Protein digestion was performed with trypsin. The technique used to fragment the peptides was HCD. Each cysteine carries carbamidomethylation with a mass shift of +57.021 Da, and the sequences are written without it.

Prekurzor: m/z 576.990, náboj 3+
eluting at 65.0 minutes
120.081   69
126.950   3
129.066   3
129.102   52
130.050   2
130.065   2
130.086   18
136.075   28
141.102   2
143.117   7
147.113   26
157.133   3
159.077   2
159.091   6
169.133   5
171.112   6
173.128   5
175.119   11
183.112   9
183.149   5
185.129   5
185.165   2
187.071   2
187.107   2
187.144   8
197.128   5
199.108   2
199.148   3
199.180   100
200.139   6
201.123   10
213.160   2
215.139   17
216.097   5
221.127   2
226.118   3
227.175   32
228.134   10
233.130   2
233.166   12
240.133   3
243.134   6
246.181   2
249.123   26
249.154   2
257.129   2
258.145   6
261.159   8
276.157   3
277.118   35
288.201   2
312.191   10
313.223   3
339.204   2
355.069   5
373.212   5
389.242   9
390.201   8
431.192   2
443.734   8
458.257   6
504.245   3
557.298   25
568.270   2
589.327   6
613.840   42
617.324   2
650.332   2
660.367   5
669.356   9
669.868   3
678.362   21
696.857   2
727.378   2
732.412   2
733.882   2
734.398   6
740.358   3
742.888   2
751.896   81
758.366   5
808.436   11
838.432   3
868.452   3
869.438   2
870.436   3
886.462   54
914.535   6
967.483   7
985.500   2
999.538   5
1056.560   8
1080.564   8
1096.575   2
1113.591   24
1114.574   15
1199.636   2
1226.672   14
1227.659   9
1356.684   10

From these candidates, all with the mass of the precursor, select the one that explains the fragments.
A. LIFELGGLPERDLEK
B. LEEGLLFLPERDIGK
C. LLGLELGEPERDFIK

Final answer: A, LIFELGGLPERDLEK. Compare the matched b and y ions: 16 for A, 3 for B and 4 for C.

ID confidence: firm
Explained peaks:
mz,ion
199.180,a2
751.896,y13++
120.081,Imm-F
886.462,y7
129.102,y1-H2O
613.840,y11++
277.118,int FE
227.175,b2
147.113,y1
249.123,int FE-CO
557.298,y10++
1113.591,y10
678.362,y12++
130.086,y1-NH3
215.139,int EL-CO
1226.672,y11
233.166,int IF-CO
808.436,y14++
228.134,int LGG
389.242,y3
669.356,y12-H2O++
261.159,int IF
1056.560,y9
443.734,y7++
390.201,int IFE
143.117,int LG-CO
258.145,y2-H2O
243.134,int EL
171.112,int LG
999.538,y8
660.367,y5
740.358,int PERDLE
868.452,y7-H2O
276.157,y2
869.438,y7-NH3
742.888,y13-H2O++